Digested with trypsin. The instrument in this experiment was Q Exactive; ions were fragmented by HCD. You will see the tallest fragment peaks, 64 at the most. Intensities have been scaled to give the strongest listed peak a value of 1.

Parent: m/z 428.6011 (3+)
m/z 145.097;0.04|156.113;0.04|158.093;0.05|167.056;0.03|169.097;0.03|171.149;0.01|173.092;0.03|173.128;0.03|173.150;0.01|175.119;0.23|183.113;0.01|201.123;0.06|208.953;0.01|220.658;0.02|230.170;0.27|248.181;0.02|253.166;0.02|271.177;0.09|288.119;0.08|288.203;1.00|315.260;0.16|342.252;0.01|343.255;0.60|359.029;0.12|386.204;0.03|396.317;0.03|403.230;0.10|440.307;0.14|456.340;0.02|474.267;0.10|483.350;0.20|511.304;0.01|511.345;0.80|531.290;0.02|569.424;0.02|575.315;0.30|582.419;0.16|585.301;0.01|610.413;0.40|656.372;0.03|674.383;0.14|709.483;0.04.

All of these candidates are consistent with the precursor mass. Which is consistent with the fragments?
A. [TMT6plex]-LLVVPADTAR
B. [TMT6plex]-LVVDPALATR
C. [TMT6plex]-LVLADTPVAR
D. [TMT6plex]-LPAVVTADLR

Result: D, [TMT6plex]-LPAVVTADLR.

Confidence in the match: secure
Peak labels: 175.119 (y1); 288.203 (y2); 403.230 (y3); 474.267 (y4); 575.315 (y5); 674.383 (y6); 343.255 (b1); 440.307 (b2); 511.345 (b3); 610.413 (b4); 709.483 (b5); 158.093 (y1-NH3); 271.177 (y2-NH3); 386.204 (y3-NH3); 656.372 (y6-H2O); 315.260 (a1); 483.350 (a3); 582.419 (a4); 145.097 (internal-TA-CO); 169.097 (internal-PA); 173.092 (internal-TA); 173.128 (internal-VT-CO); 183.113 (internal-VT-H2O); 201.123 (internal-VT); 288.119 (internal-TAD); 230.170 (cleaved tag)